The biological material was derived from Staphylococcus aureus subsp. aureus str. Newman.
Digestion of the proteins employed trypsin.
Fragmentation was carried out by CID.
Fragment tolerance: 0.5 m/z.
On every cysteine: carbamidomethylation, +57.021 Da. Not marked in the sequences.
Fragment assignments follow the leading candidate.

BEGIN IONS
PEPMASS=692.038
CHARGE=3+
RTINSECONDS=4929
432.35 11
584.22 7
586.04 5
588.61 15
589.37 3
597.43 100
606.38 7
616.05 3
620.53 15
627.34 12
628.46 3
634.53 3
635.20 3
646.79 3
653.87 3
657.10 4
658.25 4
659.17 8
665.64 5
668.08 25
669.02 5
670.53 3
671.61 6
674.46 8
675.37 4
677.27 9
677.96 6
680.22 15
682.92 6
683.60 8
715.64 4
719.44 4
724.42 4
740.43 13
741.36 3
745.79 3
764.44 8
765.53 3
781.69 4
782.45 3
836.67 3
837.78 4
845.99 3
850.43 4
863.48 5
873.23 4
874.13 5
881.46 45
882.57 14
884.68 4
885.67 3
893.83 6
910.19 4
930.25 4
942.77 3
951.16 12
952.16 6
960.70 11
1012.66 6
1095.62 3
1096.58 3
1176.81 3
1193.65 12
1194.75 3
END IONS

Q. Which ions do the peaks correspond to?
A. [(597.43, "y10++"), (881.46, "b8"), (668.08, "b12++"), (882.57, "b8 iso1"), (740.43, "y6"), (1193.65, "y10"), (627.34, "y5"), (960.70, "b17++"), (432.35, "b8-H2O++"), (764.44, "b7-H2O"), (863.48, "b8-H2O"), (724.42, "b13++"), (1194.75, "y10 iso1"), (741.36, "y6 iso1"), (765.53, "b7-H2O iso1"), (845.99, "b15++"), (628.46, "y5 iso1")]

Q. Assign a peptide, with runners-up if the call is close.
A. AHVIYPTVPENLINEQTK[Label:13C(6)15N(2)]
P(correct): 99%

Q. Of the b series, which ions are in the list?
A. b8, b12, b13, b15 and b17.